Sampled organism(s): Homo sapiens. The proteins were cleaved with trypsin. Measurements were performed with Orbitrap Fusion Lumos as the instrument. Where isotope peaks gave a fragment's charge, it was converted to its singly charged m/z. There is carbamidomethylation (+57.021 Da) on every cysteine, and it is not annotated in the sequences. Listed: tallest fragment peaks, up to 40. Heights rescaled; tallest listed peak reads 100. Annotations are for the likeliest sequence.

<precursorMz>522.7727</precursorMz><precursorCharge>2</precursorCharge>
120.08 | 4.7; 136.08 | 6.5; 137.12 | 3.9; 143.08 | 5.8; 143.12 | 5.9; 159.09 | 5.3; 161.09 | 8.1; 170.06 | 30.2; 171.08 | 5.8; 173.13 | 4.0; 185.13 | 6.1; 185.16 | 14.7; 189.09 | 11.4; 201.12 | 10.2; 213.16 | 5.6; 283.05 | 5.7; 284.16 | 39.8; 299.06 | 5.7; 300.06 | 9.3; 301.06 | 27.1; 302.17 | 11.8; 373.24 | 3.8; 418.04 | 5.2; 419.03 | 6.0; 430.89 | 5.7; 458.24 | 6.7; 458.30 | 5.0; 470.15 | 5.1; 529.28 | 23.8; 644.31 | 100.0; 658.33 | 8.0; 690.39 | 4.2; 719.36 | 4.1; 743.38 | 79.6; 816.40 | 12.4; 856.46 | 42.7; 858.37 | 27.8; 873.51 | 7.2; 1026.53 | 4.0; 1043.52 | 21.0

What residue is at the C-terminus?
R, arginine.

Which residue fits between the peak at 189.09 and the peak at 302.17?
gap=113.08; residue=leucine or isoleucine (L/I); residue mass=113.08

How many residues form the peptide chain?
Peptide length = 9 residues.

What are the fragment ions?
a2 at 161.09; b2-H2O at 171.08; y1 at 185.13; int(LV-CO) at 185.16; b2 at 189.09; int(LV) at 213.16; b3-H2O at 284.16; b3 at 302.17; y3 at 458.24; y4 at 529.28; y5 at 644.31; y6 at 743.38; y7 at 856.46

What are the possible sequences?
STLVDALCR(+10)
Est. probability: 0.99
Other candidates: none